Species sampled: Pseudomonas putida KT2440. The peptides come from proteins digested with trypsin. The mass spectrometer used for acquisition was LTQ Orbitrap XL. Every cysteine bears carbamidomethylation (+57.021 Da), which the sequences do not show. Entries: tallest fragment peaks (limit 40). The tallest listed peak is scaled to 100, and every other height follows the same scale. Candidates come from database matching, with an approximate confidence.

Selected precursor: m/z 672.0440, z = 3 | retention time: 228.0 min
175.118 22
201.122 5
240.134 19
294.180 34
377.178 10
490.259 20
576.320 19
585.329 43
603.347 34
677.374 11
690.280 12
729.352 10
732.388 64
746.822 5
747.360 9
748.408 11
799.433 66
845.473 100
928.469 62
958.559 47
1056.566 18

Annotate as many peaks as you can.
y1 +R (175.118), y3 +SD (377.178), y4 +I (490.259), y5 +L (603.347), y6 +E (732.388), y7 +L (845.473), y8 +I (958.559), b7 (799.433), b8 +E (928.469), b9 +K (1056.566), b10^2 +I (585.329), b10-H2O^2 (576.320), int(SL) (201.122)

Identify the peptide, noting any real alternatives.
VRIDSLDEKILELISDR (99%)

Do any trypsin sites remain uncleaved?
Yes, 2; the enzyme did not cut after R2 and K9.

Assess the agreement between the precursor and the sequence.
We calculate m/z 672.0441, so the error is -0.2 ppm.

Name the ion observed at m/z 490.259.
Ion: y4. m/z: 490.259. Corresponds to the last 4 residues (ISDR), charge 1+.